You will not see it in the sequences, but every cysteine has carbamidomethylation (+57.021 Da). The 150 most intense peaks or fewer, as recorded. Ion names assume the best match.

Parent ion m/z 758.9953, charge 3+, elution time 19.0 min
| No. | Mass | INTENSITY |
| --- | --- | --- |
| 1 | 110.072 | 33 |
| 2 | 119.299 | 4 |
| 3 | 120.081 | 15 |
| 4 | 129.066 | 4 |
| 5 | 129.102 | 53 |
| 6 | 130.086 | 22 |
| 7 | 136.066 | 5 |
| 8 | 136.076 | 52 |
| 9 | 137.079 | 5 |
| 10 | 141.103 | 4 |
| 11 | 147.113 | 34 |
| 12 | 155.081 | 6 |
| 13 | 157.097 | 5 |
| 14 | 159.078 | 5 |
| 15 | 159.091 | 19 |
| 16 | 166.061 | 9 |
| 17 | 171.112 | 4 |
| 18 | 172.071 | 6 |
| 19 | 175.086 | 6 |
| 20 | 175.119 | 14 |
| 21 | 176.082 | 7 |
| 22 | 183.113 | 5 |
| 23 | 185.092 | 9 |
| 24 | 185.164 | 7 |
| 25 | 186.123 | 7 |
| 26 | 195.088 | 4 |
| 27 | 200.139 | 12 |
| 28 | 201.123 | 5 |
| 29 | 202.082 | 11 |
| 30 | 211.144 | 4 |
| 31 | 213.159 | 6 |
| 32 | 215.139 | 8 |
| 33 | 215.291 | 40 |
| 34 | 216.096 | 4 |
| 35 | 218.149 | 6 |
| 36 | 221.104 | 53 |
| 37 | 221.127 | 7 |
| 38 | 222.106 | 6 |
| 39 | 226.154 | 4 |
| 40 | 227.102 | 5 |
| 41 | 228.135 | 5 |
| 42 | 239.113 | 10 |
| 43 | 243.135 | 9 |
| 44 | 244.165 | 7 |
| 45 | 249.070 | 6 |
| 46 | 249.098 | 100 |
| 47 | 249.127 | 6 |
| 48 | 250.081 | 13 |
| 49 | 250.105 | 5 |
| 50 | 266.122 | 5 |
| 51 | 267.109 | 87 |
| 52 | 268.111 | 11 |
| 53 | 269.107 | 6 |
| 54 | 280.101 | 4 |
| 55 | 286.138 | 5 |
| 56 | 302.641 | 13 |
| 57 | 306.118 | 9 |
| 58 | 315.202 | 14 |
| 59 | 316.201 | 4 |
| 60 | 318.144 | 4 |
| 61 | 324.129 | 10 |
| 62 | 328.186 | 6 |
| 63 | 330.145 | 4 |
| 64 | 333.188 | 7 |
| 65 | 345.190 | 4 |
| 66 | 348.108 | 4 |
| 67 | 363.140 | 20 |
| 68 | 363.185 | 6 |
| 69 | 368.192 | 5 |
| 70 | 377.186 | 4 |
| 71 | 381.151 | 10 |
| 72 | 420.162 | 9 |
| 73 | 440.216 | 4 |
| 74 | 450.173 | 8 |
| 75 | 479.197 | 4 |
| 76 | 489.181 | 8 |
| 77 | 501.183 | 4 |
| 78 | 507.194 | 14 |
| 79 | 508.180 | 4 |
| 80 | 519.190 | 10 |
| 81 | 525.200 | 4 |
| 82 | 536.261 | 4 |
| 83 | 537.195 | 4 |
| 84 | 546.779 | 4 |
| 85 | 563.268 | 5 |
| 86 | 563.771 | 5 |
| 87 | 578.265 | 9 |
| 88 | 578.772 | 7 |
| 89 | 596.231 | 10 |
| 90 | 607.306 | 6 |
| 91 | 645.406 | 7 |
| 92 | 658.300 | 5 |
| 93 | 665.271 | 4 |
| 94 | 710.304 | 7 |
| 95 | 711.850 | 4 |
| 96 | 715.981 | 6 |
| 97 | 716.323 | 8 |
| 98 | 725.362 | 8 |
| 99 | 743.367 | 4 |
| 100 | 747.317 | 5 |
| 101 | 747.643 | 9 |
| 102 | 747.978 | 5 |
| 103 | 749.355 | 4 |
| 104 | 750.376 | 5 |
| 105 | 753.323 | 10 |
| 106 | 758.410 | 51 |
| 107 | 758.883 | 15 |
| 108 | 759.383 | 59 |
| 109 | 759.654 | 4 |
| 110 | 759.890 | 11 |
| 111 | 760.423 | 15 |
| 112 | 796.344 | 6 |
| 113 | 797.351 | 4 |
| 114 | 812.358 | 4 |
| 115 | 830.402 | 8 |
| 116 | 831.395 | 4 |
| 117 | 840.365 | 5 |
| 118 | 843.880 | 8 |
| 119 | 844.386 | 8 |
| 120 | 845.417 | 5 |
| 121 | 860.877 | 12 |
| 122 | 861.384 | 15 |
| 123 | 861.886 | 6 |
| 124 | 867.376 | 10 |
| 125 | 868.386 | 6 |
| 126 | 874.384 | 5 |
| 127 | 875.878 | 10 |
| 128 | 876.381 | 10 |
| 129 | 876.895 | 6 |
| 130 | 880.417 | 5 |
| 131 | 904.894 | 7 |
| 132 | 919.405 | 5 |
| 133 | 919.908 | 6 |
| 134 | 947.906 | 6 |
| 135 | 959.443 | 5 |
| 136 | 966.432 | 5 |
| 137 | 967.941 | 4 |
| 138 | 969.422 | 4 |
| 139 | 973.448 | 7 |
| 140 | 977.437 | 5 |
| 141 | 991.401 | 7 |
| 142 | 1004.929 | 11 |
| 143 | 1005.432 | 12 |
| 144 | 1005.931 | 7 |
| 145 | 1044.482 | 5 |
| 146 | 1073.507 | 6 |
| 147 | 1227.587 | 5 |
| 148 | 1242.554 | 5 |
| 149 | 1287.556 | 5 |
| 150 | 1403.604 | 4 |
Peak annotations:
y1 +K: 147.113
y2 +W: 333.188
y4 +T(-h2o)M(ox): 563.268
y5 +W: 749.355
y10: 1403.604
y12(2+) +GY: 812.358
y13(2+) +P: 860.877
y15(2+) +SS: 947.906
y16(2+) +N: 1004.929
y17(3+) +H: 715.981
b2 +EH: 267.109
b3 +N: 381.151
y1-18: 129.102
y1-17: 130.086
b2-18: 249.098
b3-18: 363.140
b4-18: 450.173
b5-18: 537.195
b5-18(2+): 269.107
a2: 239.113
prec-17(3+): 753.323
int PGY: 318.144
int PGYYD: 596.231
immonium H: 110.072
immonium Y: 136.076
immonium W: 159.091
immonium Y iso1: 137.079
b2 iso1: 268.111
y13(2+) iso1: 861.384
y13(2+) iso2: 861.886
y16(2+) iso1: 1005.432
y16(2+) iso2: 1005.931
Proposed peptide: EHNSSPGYYDGRYWT(-h2o)M(ox)WK
Probability correct: 15%
Alternative assignments: EHNSSPGYYD(-h2o)GRYWTM(ox)WK - 10%
Too few site-determining ions to place the modification firmly.
Observed mass: 2273.964 Da

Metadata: Sampled organism(s): Brachypodium distachyon. The study looks for proteins that interact with the Brachypodium distachyon Regulator of Stress and Flowering protein (BdRFS) in healthy leaf tissue. An N-terminally His-SUMO-tagged BdRFS, truncated by its first 45 residues to make it soluble, was used as bait for co-immunoprecipitation, and the eluted proteins were identified by LC-MS/MS. The digesting enzyme was trypsin. Fragment spectra were generated by HCD and measured on Q Exactive HF.